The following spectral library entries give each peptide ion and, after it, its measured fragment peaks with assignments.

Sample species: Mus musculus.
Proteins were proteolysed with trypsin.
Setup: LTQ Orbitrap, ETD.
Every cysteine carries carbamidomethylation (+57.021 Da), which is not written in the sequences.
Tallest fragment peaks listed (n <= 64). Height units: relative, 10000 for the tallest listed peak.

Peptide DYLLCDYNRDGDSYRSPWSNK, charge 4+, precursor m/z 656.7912
131.094: 1848 z1,
145.062: 629,
145.953: 613,
146.008: 957,
148.285: 967,
178.278: 2828,
245.137: 2725 z2,
261.155: 1817 y2,
332.169: 4792 z3,
348.187: 1072 y3,
518.248: 622 z4,
554.768: 988 z9 2+,
555.270: 1511,
612.281: 3869 z10 2+,
640.791: 811 z11 2+,
682.322: 1154 c5,
698.305: 2962 z12 2+,
702.332: 9803 z6,
718.351: 2452 y6,
776.354: 679 z13 2+,
820.373: 738,
820.626: 951,
831.704: 1969 z20 3+,
845.722: 941,
855.715: 3784,
940.410: 2344,
962.417: 10000 c15 2+,
972.422: 961 z16 2+,
975.962: 723,
976.503: 727,
984.465: 838,
984.513: 1720,
985.522: 2710,
986.488: 1799,
1054.457: 669 c17 2+,
1054.960: 1059 c17 2+ isotope,
1088.160: 655,
1088.516: 580,
1093.496: 937,
1093.885: 683,
1125.492: 867,
1147.498: 4060 c18 2+,
1167.028: 586,
1169.008: 1519,
1191.014: 2637 c19 2+,
1224.564: 1260 z10+H,
1226.535: 894,
1230.555: 2981 c9,
1247.558: 1400,
1248.039: 5456 c20 2+,
1263.064: 735,
1268.581: 1107,
1276.057: 1311,
1283.070: 827,
1283.569: 3948,
1396.608: 1264 z12+H,
1402.603: 2432 c11,
1517.631: 995 c12,
1880.821: 626,
1924.832: 1648,
1969.033: 773,
1971.008: 786,
1972.020: 1173,
1972.987: 589
Confidence: 99%

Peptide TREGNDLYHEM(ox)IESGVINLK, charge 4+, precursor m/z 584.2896
131.094: 1776 z1,
148.286: 1072,
178.279: 3122,
231.169: 1199,
244.178: 5861 z2,
260.197: 1320 y2,
275.182: 7980 c2,
358.221: 1916 z3,
404.225: 2552 c3,
461.246: 3961 c4,
471.305: 1881 z4,
552.298: 1914 z10 2+,
552.757: 2152,
570.373: 4110 z5,
576.273: 4810,
586.392: 1693 y5,
616.819: 1544 z11 2+,
617.278: 4962,
627.395: 3942 z6,
685.349: 2264 z12 2+,
690.795: 1938,
691.299: 5776,
714.426: 4326 z7,
747.338: 2628,
804.384: 1249,
811.859: 4706,
812.925: 1658,
823.422: 5475 z14 2+,
843.469: 2057 z8,
846.489: 1811,
855.375: 5839,
861.879: 1788,
869.455: 2008,
875.446: 2365,
875.504: 1889,
875.951: 5719,
876.930: 1330,
877.002: 2293,
877.466: 4316,
877.920: 2622,
877.969: 6058,
880.935: 5250 z15 2+,
883.885: 5231,
933.419: 2435,
938.449: 4994,
956.552: 1496 z9,
966.960: 2935,
967.453: 3901,
989.962: 2878,
1024.977: 1712,
1031.481: 8398,
1039.490: 1514,
1046.983: 10000,
1103.525: 5291 c9,
1103.589: 4196 z10,
1170.711: 1468,
1232.631: 1821 z11,
1233.548: 2533,
1646.843: 1487 z14+H,
1710.744: 1084,
1752.916: 1259,
1755.937: 1229,
1761.872: 1278 z15+H,
1767.767: 1111
Confidence: 99%

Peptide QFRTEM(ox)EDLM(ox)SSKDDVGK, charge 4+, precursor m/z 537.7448
131.094: 2336 z1,
147.113: 960 y1,
148.285: 1660,
148.289: 971,
148.292: 811,
159.100: 1259,
178.278: 2744,
287.184: 1337 z3,
293.161: 1551 c2,
402.211: 2645 z4,
405.248: 1445,
449.262: 2789 c3,
483.719: 1535 z9 2+,
506.296: 1440,
517.237: 1810 z5,
540.261: 3214 z10 2+,
550.309: 1220 c4,
597.775: 3999 z11 2+,
605.784: 1590,
645.332: 1139 z6,
662.296: 753 z12 2+,
665.791: 1303 c10 2+,
679.352: 4222 c5,
696.986: 2640,
732.363: 866 z7,
733.369: 1172 z7+H,
735.813: 3216 z13 2+,
736.315: 3372 z13 2+ isotope,
741.379: 1087,
752.822: 1127 c12 2+,
788.429: 862,
797.906: 2141,
800.334: 1478 z14 2+,
805.919: 1606,
806.421: 10000,
808.345: 1890,
816.870: 2022 c13 2+,
819.396: 923 z8,
826.387: 831 c6,
850.858: 4071 z15 2+,
858.867: 1922,
874.384: 3089 c14 2+,
892.117: 819,
898.122: 854,
911.416: 803,
928.908: 2134 z16 2+,
931.898: 1570 c15 2+,
932.399: 2340 c15 2+ isotope,
936.918: 754,
937.420: 1165,
955.429: 3506 c7,
987.935: 1447,
997.945: 1093,
1002.440: 757 z17 2+,
1009.942: 4645 c17 2+,
1045.477: 1767,
1080.520: 780 z10+H,
1183.539: 1122 c9,
1195.548: 1195 z11+H,
1471.625: 1086 z13+H,
1595.812: 792,
1612.837: 1365,
1613.833: 1521,
1701.711: 958 z15+H
Confidence: 99%